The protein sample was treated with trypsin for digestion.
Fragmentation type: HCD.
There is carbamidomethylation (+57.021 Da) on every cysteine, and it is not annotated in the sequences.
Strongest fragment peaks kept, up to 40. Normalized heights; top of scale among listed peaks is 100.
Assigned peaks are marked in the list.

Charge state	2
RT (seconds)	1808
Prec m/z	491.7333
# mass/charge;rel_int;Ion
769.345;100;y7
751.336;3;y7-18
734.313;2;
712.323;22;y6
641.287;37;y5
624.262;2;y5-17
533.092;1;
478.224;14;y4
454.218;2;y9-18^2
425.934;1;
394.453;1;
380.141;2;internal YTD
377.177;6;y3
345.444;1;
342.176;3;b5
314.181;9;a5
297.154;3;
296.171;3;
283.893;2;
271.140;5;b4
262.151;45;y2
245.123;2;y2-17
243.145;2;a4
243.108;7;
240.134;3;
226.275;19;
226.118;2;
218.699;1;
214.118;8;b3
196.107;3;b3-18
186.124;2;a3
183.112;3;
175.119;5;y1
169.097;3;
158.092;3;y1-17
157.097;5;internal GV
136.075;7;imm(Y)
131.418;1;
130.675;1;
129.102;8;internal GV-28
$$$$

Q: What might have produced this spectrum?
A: GGVGAYTDSR, confident

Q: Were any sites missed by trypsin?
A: No site was missed.